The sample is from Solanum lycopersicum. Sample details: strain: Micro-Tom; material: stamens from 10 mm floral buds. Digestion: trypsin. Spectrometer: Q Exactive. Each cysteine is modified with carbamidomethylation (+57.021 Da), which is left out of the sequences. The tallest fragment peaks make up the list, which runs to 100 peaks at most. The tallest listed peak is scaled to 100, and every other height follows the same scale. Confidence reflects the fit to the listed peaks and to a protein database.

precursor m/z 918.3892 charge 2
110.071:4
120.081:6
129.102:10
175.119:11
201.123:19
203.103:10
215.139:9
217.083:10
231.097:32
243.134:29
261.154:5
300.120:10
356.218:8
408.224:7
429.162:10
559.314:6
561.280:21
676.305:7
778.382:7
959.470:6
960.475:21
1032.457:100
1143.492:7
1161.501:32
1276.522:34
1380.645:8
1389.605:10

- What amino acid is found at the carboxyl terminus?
  The residue is arginine (R).

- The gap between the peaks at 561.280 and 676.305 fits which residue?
  The spacing comes out at 115.025. That corresponds to aspartate (D), residue mass 115.027.

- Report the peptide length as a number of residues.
  A total of 15 residues.

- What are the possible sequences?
    TESELDEPMQDWAER 99%

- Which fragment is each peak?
  m/z 175.119: y1
m/z 203.103: a2
m/z 215.139: internal EL-CO
m/z 217.083: internal ES
m/z 231.097: b2
m/z 243.134: internal EL
m/z 300.120: b3-H2O
m/z 429.162: b4-H2O
m/z 561.280: y4
m/z 676.305: y5
m/z 1032.457: y8
m/z 1143.492: y9-H2O
m/z 1161.501: y9
m/z 1276.522: y10
m/z 1389.605: y11

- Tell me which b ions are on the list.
  b2.

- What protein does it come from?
  Uncharacterized protein (A0A3Q7H4X7), residues 167 to 181.

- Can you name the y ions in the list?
  y1, y4, y5, y8, y9, y10 and y11.

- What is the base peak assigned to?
  m/z 1032.457: y8, the last 8 residues (PMQDWAER), charge 1+.